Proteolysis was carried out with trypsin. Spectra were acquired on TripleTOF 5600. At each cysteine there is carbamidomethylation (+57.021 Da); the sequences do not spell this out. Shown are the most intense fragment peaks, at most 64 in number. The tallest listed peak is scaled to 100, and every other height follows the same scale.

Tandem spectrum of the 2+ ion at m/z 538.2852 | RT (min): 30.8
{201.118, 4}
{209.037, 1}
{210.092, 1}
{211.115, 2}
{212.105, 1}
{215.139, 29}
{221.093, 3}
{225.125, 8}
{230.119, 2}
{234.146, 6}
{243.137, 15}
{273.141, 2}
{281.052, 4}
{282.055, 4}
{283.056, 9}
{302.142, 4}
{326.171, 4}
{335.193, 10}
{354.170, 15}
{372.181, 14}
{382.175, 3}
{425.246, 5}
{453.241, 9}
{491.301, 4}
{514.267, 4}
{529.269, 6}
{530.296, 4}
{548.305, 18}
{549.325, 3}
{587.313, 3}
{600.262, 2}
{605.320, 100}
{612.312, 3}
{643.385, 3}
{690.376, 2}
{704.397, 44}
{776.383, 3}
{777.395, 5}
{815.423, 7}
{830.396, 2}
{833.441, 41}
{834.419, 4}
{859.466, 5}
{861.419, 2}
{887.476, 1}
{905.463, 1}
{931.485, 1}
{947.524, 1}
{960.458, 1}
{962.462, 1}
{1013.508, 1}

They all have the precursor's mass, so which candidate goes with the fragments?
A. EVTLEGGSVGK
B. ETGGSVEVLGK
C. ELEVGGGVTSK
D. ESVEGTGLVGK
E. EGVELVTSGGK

Answer: C, ELEVGGGVTSK. Per candidate, the matched b and y ions number 0 for A, 0 for B, 8 for C, 0 for D and 3 for E.

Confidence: near certain
Peak assignments: 215.139 -> a2 | 225.125 -> b2-H2O | 234.146 -> y2 | 243.137 -> b2 | 335.193 -> y3 | 354.170 -> b3-H2O | 372.181 -> b3 | 453.241 -> b4-H2O | 530.296 -> y6-H2O | 548.305 -> y6 | 587.313 -> y7-H2O | 605.320 -> y7 | 704.397 -> y8 | 815.423 -> y9-H2O | 833.441 -> y9